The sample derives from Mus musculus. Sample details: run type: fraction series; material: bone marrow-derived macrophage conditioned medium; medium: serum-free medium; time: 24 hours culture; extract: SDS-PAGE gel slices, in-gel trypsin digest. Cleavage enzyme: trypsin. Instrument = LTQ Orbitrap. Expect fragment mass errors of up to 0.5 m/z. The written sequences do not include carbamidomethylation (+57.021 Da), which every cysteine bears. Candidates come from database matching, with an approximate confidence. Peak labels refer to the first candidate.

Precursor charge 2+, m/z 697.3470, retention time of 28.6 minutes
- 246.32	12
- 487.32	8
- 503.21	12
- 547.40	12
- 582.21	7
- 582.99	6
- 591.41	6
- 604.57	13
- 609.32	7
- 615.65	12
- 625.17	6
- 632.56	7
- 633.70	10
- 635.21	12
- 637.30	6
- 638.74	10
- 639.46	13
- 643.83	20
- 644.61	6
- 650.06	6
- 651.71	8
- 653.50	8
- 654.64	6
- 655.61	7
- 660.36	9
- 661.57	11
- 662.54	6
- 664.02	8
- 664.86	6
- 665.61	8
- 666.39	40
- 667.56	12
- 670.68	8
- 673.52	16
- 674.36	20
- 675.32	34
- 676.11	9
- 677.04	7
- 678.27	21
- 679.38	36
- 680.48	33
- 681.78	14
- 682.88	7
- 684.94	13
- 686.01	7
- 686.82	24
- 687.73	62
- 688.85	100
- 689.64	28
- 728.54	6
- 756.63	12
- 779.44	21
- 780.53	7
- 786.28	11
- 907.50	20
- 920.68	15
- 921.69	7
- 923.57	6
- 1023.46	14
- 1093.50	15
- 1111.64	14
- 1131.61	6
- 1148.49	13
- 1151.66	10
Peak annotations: [(246.32, "y2 +AR"), (503.21, "y4 +QE"), (666.39, "y5 +Y"), (779.44, "y6 +L"), (907.50, "y7 +K"), (1093.50, "y9 +GE"), (547.40, "y9^2"), (604.57, "y10^2 +N"), (487.32, "b4"), (728.54, "b6 +KL"), (1148.49, "b9 +YQE"), (1131.61, "b9-17"), (667.56, "y5 13C"), (780.53, "y6 13C")]
Assignment: WNGEKLYQEAR
Certainty: almost certain, 99%
PTMs: none
Molecular formula: C62H92N18O19
Explained intensity: 21%
Bond coverage: 7 of 10
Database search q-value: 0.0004
From protein: Myeloperoxidase (Mpo, P11247)
Observed mass: 1392.679 Da
Residues whose order the peaks leave open: G3-E4, Q8-E9, A10-R11